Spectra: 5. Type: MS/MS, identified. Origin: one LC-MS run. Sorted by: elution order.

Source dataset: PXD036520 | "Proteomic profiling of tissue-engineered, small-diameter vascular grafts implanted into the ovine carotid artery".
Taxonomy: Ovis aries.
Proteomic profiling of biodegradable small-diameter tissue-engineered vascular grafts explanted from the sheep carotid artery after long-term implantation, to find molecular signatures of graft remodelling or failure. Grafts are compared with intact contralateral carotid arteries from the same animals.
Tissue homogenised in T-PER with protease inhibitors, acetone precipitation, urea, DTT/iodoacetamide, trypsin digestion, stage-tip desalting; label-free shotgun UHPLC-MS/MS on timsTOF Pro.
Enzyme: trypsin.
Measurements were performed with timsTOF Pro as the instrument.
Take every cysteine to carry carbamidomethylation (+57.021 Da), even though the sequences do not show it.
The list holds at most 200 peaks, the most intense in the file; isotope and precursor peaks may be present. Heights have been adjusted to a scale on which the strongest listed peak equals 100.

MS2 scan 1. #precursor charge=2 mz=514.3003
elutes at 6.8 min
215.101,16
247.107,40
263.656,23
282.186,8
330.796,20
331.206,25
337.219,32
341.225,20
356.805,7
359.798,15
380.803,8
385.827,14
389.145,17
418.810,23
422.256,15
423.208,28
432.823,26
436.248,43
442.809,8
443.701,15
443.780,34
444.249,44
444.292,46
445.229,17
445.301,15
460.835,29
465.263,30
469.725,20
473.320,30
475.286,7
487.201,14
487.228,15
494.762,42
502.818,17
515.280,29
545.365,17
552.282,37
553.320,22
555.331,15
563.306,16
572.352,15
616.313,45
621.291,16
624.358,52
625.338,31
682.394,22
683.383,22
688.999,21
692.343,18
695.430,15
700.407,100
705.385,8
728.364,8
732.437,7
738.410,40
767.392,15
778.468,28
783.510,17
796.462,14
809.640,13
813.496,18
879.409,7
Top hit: [Acetyl]-ATIQQLVGR
Estimated confidence: 99%
Mods: acetylation on the N-terminus
Molecular formula: C44H78N14O14
Monoisotopic mass: 1026.5822 Da
Explained intensity: 19%
Residues the ladder does not order: A1-T2, G8-R9
Annotation: 331.21 is y3 | 444.29 is y4 | 572.35 is y5 | 700.41 is y6 | 813.50 is y7 | 215.10 is b2 | 796.46 is b7 | 555.33 is y5-17 | 683.38 is y6-17

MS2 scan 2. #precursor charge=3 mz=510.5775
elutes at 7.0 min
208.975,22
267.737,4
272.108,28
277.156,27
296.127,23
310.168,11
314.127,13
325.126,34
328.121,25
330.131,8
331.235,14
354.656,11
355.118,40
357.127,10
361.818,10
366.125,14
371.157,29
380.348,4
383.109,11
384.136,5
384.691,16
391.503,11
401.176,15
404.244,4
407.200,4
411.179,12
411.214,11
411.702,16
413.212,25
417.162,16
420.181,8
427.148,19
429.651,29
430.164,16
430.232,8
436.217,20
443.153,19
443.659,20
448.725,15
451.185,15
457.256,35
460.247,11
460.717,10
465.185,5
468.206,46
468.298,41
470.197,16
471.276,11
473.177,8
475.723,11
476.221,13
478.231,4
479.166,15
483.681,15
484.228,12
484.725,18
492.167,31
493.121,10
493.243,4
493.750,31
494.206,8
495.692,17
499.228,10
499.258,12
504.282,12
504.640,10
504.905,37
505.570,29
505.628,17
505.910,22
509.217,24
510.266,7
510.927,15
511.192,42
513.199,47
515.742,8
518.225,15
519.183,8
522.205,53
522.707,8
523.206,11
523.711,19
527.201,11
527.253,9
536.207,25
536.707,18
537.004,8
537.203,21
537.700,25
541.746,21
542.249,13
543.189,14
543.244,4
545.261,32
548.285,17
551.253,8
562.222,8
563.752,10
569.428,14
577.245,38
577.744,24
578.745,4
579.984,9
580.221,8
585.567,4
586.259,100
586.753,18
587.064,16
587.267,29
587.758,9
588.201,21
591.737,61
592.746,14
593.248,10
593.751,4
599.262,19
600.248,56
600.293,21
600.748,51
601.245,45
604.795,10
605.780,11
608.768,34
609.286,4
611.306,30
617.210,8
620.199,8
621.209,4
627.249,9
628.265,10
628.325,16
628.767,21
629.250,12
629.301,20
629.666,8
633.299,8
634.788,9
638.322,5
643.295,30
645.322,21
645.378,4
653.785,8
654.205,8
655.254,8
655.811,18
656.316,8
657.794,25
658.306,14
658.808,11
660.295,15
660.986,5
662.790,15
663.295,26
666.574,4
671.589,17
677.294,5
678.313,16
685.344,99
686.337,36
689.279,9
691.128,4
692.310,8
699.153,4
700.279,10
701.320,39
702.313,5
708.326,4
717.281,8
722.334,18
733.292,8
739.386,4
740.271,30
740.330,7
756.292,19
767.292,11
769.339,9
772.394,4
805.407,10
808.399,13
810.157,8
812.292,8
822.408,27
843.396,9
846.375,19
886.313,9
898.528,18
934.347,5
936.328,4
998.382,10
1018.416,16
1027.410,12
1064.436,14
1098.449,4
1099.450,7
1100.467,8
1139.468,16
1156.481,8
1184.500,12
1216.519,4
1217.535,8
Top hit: KSVDDYHGCHLAK
Estimated confidence: 99%
Mods: only the fixed ones
Molecular formula: C65H100N20O21S
Monoisotopic mass: 1528.7093 Da
Explained intensity: 26%
Residues the ladder does not order: V3-D4, L11-A12
Annotation: 331.24 is y3 | 468.30 is y4 | 628.33 is y5 | 685.34 is y6 | 822.41 is y7 | 411.70 is y7^2 | 493.24 is y8^2 | 657.79 is y11^2 | 701.32 is y12^2 | 430.23 is b4 | 545.26 is b5 | 708.33 is b6 | 354.66 is b6^2 | 600.25 is b10^2 | 692.31 is b12^2 | 611.31 is y5-17 | 484.73 is y8-17^2 | 541.75 is y9-18^2 | 599.26 is y10-18^2 | 413.21 is b4-17 | 527.25 is b5-18 | 591.74 is b10-17^2 | 504.91 is parent-17^3 | 330.13 is VDD internal | 355.12 is HGC internal | 411.18 is CHL internal | 417.16 is SVDD internal | 468.21 is GCHL internal | 473.18 is DYHG internal | 542.25 is y9-18^2 iso1 | 600.75 is b10^2 iso1 | 601.25 is b10^2 iso2

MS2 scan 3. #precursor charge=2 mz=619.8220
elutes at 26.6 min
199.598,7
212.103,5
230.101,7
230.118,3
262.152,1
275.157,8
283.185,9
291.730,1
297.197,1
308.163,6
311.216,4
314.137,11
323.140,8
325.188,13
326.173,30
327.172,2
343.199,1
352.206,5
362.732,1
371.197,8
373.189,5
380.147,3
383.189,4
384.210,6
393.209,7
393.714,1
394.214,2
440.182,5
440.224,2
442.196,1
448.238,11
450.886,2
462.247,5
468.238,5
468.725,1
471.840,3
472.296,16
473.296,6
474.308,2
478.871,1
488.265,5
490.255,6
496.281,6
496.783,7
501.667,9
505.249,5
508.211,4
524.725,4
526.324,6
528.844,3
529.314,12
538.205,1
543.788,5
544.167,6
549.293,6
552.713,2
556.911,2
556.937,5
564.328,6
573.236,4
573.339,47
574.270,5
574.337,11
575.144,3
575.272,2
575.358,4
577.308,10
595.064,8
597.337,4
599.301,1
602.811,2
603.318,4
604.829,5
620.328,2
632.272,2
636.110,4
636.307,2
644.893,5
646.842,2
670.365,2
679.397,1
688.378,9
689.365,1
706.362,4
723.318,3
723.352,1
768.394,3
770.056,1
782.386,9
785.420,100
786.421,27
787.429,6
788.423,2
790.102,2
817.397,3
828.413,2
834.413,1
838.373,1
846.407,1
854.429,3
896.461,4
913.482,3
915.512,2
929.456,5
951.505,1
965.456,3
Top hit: [Gln->pyro-Glu]-QLTQPDTPISR
Estimated confidence: 90%
Mods: cyclisation to pyroglutamate on the N-terminus
Molecular formula: C53H87N15O19
Monoisotopic mass: 1237.6303 Da
Explained intensity: 48%
Residues the ladder does not order: Q1-T3, P5-D6, P8-I9, S10-R11
Annotation: 262.15 is y2 | 472.30 is y4 | 573.34 is y5 | 785.42 is y7 | 393.21 is y7^2 | 913.48 is y8 | 326.17 is b3 | 768.39 is y7-17 | 384.21 is y7-18^2 | 896.46 is y8-17 | 448.24 is y8-18^2 | 308.16 is b3-18 | 846.41 is b8-18 | 314.14 is PDT internal | 325.19 is LTQ-18 internal | 343.20 is LTQ internal | 442.20 is TQPD internal | 393.71 is y7^2 iso1 | 473.30 is y4 iso1 | 574.34 is y5 iso1 | 786.42 is y7 iso1 | 787.43 is y7 iso2

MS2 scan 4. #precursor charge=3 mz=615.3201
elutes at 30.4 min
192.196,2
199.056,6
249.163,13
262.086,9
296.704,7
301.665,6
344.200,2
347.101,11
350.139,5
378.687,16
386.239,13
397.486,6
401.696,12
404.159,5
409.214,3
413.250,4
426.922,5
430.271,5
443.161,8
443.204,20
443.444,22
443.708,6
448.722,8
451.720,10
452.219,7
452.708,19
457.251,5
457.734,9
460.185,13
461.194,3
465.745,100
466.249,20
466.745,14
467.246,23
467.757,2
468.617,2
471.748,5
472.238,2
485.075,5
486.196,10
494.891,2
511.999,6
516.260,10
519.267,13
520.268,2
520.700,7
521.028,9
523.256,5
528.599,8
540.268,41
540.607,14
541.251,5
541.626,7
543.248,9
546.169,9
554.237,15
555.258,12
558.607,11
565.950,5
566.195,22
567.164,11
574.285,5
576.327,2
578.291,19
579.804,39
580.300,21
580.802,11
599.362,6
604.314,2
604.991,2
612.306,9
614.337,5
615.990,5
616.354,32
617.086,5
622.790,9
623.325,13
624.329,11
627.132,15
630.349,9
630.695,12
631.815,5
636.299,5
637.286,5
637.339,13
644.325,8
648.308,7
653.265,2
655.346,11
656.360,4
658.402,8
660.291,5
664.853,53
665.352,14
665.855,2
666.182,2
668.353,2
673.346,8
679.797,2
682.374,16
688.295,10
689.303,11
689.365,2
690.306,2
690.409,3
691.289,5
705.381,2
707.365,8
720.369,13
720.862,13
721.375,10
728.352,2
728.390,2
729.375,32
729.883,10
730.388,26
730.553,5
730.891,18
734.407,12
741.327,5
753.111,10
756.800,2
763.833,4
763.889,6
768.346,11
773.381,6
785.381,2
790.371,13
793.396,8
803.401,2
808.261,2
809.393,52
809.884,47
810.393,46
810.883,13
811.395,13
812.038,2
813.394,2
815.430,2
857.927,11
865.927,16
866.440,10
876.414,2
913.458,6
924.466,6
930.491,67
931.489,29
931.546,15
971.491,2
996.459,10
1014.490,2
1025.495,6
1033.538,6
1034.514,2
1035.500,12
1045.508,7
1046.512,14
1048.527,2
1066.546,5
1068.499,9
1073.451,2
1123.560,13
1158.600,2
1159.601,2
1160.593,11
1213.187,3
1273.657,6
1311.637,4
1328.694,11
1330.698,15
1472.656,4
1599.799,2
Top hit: LLCEGLLDPQCRLEK
Estimated confidence: 99%
Mods: only the fixed ones
Molecular formula: C78H134N22O25S2
Monoisotopic mass: 1842.9332 Da
Explained intensity: 31%
Residues the ladder does not order: G5-L6, P9-Q10, C11-R12, L13-K15
Annotation: 705.38 is y5 | 930.49 is y7 | 465.75 is y7^2 | 1045.51 is y8 | 523.26 is y8^2 | 1158.60 is y9 | 579.80 is y9^2 | 1328.69 is y11 | 664.85 is y11^2 | 729.38 is y12^2 | 809.39 is y13^2 | 865.93 is y14^2 | 728.35 is b12^2 | 815.43 is y6-18 | 913.46 is y7-17 | 720.37 is y12-18^2 | 720.86 is y12-17^2 | 555.26 is b5-18 | 668.35 is b6-18 | 347.10 is CEG internal | 460.19 is LCEG internal | 466.25 is y7^2 iso1 | 580.30 is y9^2 iso1 | 580.80 is y9^2 iso2 | 665.35 is y11^2 iso1 | 665.86 is y11^2 iso2 | 729.88 is y12^2 iso1 | 931.49 is y7 iso1 | 1159.60 is y9 iso1

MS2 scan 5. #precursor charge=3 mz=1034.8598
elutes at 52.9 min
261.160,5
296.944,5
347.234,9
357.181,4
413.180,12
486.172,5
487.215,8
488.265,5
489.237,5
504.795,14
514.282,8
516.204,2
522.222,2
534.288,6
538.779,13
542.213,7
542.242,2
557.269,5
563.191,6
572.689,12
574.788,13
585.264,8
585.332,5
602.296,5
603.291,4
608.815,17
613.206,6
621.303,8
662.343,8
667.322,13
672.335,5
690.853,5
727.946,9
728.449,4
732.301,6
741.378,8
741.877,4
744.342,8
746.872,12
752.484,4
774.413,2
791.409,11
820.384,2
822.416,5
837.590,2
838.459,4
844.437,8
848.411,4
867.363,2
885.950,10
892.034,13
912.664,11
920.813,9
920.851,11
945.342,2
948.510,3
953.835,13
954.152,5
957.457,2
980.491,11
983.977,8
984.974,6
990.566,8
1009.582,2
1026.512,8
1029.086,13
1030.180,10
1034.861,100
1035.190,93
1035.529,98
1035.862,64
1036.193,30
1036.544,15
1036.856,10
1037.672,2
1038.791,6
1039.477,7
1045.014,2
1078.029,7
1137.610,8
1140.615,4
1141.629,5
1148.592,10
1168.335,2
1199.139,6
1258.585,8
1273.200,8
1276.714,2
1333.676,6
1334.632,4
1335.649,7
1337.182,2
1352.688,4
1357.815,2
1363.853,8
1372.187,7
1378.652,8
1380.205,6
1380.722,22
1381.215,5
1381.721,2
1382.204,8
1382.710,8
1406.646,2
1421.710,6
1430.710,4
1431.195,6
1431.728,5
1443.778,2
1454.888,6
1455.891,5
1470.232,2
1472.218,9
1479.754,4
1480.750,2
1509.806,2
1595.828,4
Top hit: [Acetyl]-AMVSEFLKQAWFIENEEQEYIKTVK
Estimated confidence: 90%
Mods: acetylation on the N-terminus
Molecular formula: C143H216N32O43S
Monoisotopic mass: 3101.5420 Da
Explained intensity: 46%
Residues the ladder does not order: A1-V3, S4-L7, A10-W11, F12-E14, N15-E16, Q18-K22, T23-K25
Annotation: 347.23 is y3 | 504.80 is y8^2 | 1137.61 is y9 | 1380.72 is y11 | 690.85 is y11^2 | 1078.03 is y17^2 | 1380.21 is y22^2 | 820.38 is b7 | 538.78 is b9^2 | 1333.68 is b11 | 667.32 is b11^2 | 1378.65 is b22^2 | 990.57 is y8-18 | 746.87 is y12-17^2 | 413.18 is b4-18 | 1039.48 is b17-17^2 | 1470.23 is b24-17^2 | 1034.86 is parent^3 | 1035.19 is parent^3 iso1 | 1035.53 is parent^3 iso2 | 1035.86 is parent^3 iso3 | 1381.72 is y11 iso1